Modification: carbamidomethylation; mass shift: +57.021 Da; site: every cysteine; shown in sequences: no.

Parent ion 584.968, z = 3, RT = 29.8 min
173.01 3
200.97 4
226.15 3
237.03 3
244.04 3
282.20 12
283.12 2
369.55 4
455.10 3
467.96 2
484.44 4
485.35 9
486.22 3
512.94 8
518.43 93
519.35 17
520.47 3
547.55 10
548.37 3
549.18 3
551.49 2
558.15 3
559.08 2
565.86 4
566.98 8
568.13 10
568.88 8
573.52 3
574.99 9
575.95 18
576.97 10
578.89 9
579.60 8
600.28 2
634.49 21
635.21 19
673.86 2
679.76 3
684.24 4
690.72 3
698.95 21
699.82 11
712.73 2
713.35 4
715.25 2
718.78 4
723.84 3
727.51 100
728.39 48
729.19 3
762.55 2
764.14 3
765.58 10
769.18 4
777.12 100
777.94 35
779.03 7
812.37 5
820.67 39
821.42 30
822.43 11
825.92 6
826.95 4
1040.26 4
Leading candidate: ISVGETQEATHPNTLR
Confidence: 99%
Not ruled out: none in contention
Monoisotopic mass: 1751.8802 Da
Intensity explained: 59%
Backbone bonds with an ion: 7 of 15
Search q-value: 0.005
Measured neutral mass: 1751.882 Da
Peak assignments:
600.28  y5
634.49  y11 2+
698.95  y12 2+
727.51  y13 2+
777.12  y14 2+
518.43  y14 3+
820.67  y15 2+
547.55  y15 3+
715.25  b7
821.42  y7-NH3
574.99  y10-H2O 2+
282.20  b3-H2O
568.13  b11-H2O 2+
485.35  y4-H2O or y13 3+
822.43  y7-NH3 M+1

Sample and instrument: Enzyme: trypsin. Fragment ions were generated by CID. Fragment m/z values are accurate only to about 0.5.